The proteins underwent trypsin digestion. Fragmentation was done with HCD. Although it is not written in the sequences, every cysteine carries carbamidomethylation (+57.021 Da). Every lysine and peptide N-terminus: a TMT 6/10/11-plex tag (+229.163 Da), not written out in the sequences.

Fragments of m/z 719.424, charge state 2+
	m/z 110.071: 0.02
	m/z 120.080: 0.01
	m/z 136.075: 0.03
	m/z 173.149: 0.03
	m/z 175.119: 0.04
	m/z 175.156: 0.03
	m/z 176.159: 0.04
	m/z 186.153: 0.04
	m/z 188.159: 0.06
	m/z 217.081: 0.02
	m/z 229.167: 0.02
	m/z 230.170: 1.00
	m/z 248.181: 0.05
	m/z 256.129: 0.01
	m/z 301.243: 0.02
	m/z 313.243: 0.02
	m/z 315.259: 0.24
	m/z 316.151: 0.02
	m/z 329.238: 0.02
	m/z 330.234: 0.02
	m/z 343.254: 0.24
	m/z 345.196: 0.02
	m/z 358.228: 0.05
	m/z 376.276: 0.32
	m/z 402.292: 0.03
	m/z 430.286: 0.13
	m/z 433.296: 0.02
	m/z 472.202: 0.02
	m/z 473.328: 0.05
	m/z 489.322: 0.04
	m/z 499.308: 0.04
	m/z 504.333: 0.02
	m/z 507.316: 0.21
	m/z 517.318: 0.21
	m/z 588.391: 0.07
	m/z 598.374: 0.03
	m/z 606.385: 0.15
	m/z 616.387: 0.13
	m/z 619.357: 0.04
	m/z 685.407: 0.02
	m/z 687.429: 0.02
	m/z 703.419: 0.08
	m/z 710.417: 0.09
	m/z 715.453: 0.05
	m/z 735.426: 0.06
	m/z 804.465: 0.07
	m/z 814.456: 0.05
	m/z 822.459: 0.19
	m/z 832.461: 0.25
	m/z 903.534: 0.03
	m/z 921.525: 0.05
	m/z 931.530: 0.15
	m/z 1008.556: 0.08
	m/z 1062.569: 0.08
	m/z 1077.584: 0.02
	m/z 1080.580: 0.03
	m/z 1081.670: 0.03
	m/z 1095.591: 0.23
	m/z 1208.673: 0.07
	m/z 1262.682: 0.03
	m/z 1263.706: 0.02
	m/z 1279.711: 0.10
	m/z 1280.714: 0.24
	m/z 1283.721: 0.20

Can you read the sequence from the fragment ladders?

Precursor at m/z 719.424 and 2+, hence neutral mass 1436.833 Da.

y ladder (C-terminus first), start = water + proton (19.018):
y1 376.276: +357.258 = K(+229.16)
y2 507.316: +131.040 = M
y3 606.385: +99.069 = V
y4 735.426: +129.041 = E
y5 822.459: +87.033 = S
y6 921.525: +99.066 = V
y7 1008.556: +87.031 = S
y8 1095.591: +87.035 = S
Last y ion to whole peptide (MH+): 342.25 = L/I with the terminal +229.16

In the b series, reading runs from the N-terminus and begins at a proton (1.007):
b1 343.254: +342.247 = L/I with the terminal +229.16
b2 430.286: +87.032 = S
b3 517.318: +87.032 = S
b4 616.387: +99.069 = V
b5 703.419: +87.032 = S
b6 832.461: +129.042 = E
b7 931.530: +99.069 = V
b8 1062.569: +131.039 = M
Delta (MH+ - H2O - last b): 357.26 = K(+229.16)

The spectrum matches ISSVSEVMK, whose calculated mass is 1436.831 Da. These steps cannot tell L from I.

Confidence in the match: 0.99
Annotated peaks: 217.081 -> int(SE); 230.170 -> cleaved tag; 315.259 -> a1; 316.151 -> int(VSE); 343.254 -> b1; 376.276 -> y1; 402.292 -> a2; 430.286 -> b2; 489.322 -> a3; 499.308 -> b3-18; 507.316 -> y2; 517.318 -> b3; 588.391 -> a4; 598.374 -> b4-18; 606.385 -> y3; 616.387 -> b4; 685.407 -> b5-18; 703.419 -> b5; 710.417 -> parent-18^2; 735.426 -> y4; 804.465 -> a6; 814.456 -> b6-18; 822.459 -> y5; 832.461 -> b6; 903.534 -> a7; 921.525 -> y6; 931.530 -> b7; 1008.556 -> y7; 1062.569 -> b8; 1077.584 -> y8-18; 1095.591 -> y8